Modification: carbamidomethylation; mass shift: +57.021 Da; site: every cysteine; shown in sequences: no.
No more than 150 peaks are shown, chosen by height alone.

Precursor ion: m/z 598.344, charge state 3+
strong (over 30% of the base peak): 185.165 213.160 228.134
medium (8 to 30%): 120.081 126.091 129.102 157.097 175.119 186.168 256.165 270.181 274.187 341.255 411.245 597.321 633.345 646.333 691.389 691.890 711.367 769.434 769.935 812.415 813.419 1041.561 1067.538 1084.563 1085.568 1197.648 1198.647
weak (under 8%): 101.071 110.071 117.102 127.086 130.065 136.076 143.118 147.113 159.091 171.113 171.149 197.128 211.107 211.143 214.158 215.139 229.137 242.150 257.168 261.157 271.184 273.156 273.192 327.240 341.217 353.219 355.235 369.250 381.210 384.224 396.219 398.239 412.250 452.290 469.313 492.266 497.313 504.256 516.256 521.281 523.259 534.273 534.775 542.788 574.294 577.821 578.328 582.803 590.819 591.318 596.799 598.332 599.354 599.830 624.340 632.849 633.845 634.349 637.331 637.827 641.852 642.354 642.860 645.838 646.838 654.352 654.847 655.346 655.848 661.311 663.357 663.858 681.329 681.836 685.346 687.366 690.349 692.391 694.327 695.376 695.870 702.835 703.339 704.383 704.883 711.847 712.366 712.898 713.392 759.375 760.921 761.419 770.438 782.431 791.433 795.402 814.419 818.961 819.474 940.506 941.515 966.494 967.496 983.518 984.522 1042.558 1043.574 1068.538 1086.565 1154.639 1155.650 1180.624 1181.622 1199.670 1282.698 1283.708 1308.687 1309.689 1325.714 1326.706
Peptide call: LVGVVQLTK[Carbamyl]TNWHVR 65% or [Carbamyl]-LVGVVQLTKTNWHVR 20%
Protein match: Acetyltransferase (SCO1556, Q9L1C6)
What each peak is (top candidate): y1 +R = 175.119, y2 +V = 274.187, y3 +H = 411.245, y5 +NW = 711.367, y6 +T = 812.415, y7 +K[Carbamyl] = 983.518, y7²⁺ = 492.266, y8 +T = 1084.563, y8²⁺ = 542.788, y9 +L = 1197.648, y10 +Q = 1325.714, y10²⁺ = 663.357, y11²⁺ +V = 712.898, b2 +LV = 213.160, b3 +G = 270.181, b4 +V = 369.250, y7-NH3 = 966.494, y8-NH3 = 1067.538, y8-NH3²⁺ = 534.273, y9-NH3 = 1180.624, y9-NH3²⁺ = 590.819, y10-NH3 = 1308.687, y10-H2O²⁺ = 654.352, y10-NH3²⁺ = 654.847, y11-NH3²⁺ = 704.383, a2 = 185.165, a4 = 341.255, int VG-CO = 129.102, int VG = 157.097, int LT-H2O = 197.128, int LT = 215.139, int VQ = 228.134, int QL = 242.150, int VGV = 256.165, int TK[Carbamyl] = 273.156, int VQL = 341.217, int VGVV = 355.235, int GVVQ = 384.224, immonium Q = 101.071, immonium H = 110.071, immonium W = 159.091, a2+i = 186.168, int VQ+i = 229.137, int VGV+i = 257.168, b3+i = 271.184, y3+i = 412.250, y8-NH3²⁺+i = 534.775, y9-NH3²⁺+i = 591.318, y10-NH3²⁺+i = 655.346, y10-NH3²⁺+2i = 655.848, y10²⁺+i = 663.858, y11-NH3²⁺+i = 704.883, y5+i = 712.366, y6+i = 813.419, y6+2i = 814.419, y7-NH3+i = 967.496, y7+i = 984.522, y8-NH3+i = 1068.538, y8+i = 1085.568, y8+2i = 1086.565, y9-NH3+i = 1181.622, y9+i = 1198.647, y10-NH3+i = 1309.689

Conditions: organism=Streptomyces coelicolor. Mycelium from TSB with 50 mM glucose was lysed in urea buffer with deacetylase inhibitors, TCA-precipitated and trypsin-digested. Acetyl- or succinyl-lysine peptides were enriched with antibody beads and run by nanoLC-MS/MS, data-dependent top 20, on a Q Exactive Orbitrap. Sample conditions: strain: M145; material: mycelium cells; medium: TSB with 50 mM glucose; time: log phase, 2 days. Enzyme used for proteolysis: trypsin. Fragment spectra were generated by HCD and measured on Q Exactive HF-X.